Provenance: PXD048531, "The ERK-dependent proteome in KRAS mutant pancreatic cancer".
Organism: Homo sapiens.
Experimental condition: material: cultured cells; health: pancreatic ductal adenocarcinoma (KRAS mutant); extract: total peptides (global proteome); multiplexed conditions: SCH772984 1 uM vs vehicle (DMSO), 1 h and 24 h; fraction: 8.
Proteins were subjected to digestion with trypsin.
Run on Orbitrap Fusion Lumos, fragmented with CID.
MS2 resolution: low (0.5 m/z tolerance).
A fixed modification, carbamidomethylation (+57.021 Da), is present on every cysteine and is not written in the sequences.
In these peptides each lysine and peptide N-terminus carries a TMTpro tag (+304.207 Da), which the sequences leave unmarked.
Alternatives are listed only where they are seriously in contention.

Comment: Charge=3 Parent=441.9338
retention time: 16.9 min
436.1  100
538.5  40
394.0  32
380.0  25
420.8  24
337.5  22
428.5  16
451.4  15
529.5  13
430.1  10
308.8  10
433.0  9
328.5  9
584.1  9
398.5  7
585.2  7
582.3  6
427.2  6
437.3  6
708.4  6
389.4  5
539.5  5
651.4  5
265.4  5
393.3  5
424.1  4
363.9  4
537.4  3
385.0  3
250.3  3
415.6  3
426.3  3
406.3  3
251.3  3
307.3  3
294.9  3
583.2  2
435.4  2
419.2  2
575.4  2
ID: SHSGLSK (confidence 0.90) / SSHGLSK (confidence 0.05)
More than one sequence is compatible with the scan.
Modifications: only the fixed ones
Formula: C45[13C]14H100N12[15N]4O17
Theoretical neutral mass: 1322.7803 Da
Share of listed intensity explained: 63%
Bonds covered: 5 of 6
Protein: DnaJ homolog subfamily C member 17 (DNAJC17, Q9NVM6)
Residues: 258-264
Protein's organism: Homo sapiens
Neutral mass: 1322.780 Da
Order taken from the database: S1-H2
Marked peaks, assuming the first:
436.1  100 <precursor-18^3>
538.5  40 <y2>
394.0  32 <b5^2>
380.0  25 <?>
420.8  24 <?>
337.5  22 <b4^2>
428.5  16 <b6-18^2>
451.4  15 <y1>
529.5  13 <b2>
430.1  10 <?>
308.8  10 <b3^2>
433.0  9 <?>
328.5  9 <b4-18^2>
584.1  9 <?>
398.5  7 <y5^2>
585.2  7 <?>
582.3  6 <?>
427.2  6 <?>
437.3  6 <?>
708.4  6 <y4>
389.4  5 <?>
539.5  5 <y2 M+1>
651.4  5 <y3>
265.4  5 <?>
393.3  5 <?>
424.1  4 <?>
363.9  4 <?>
537.4  3 <?>
385.0  3 <?>
250.3  3 <?>
415.6  3 <?>
426.3  3 <?>
406.3  3 <?>
251.3  3 <?>
307.3  3 <?>
294.9  3 <?>
583.2  2 <?>
435.4  2 <?>
419.2  2 <?>
575.4  2 <?>